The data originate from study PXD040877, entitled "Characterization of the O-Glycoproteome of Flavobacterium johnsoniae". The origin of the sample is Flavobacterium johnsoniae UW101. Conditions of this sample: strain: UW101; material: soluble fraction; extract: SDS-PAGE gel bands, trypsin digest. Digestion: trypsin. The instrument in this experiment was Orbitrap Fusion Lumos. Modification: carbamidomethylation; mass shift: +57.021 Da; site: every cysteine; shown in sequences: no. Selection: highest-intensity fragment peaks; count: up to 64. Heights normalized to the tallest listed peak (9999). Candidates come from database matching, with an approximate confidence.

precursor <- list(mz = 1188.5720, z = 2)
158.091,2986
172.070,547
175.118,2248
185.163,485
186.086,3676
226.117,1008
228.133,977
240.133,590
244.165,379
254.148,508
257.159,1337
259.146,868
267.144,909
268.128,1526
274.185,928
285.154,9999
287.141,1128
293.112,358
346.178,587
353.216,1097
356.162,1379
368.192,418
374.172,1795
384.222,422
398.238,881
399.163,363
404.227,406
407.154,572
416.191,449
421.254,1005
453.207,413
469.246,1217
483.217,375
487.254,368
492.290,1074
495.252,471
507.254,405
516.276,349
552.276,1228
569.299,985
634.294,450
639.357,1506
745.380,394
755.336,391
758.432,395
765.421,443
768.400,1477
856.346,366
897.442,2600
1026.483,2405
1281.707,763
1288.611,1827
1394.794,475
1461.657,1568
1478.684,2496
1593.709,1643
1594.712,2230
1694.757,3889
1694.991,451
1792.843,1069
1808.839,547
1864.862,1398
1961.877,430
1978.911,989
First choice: NAVINGITDW[Trp->Kynurenin]VYEEEFAFVR (confidence 90%)
Mods: oxidation to kynurenine on W10; Precursor mass error: -5.9 ppm; Matched intensity: 75%; Backbone bonds with an ion: 17 of 19; Protein: Peptidase family S9B, dipeptidylpeptidase IV domain protein (Fjoh_1419, A5FK22); Location: 179-198; Measured neutral mass: 2375.129 Da
Peak assignments: {"y1": 175.118, "y2": 274.185, "y3": 421.254, "y4": 492.290, "y5": 639.357, "y6": 768.400, "y7": 897.442, "y8": 1026.483, "y10": 1288.611, "y11": 1478.684, "y12": 1593.709, "y13": 1694.757, "y15": 1864.862, "y16": 1978.911, "b2": 186.086, "b3": 285.154, "b4": 398.238, "b6": 569.299, "y3-NH3": 404.227, "y11-NH3": 1461.657, "y16-NH3": 1961.877, "b3-H2O": 267.144, "b3-NH3": 268.128, "b5-NH3": 495.252, "b6-NH3": 552.276, "b8-H2O": 765.421, "a2": 158.091, "a3": 257.159, "NG internal": 172.070, "IN internal": 228.133, "YE internal": 293.112, "VING internal": 384.222, "TDW[Trp->Kynurenin] internal": 407.154, "W[Trp->Kynurenin]VY internal": 453.207, "y12 isotope": 1594.712}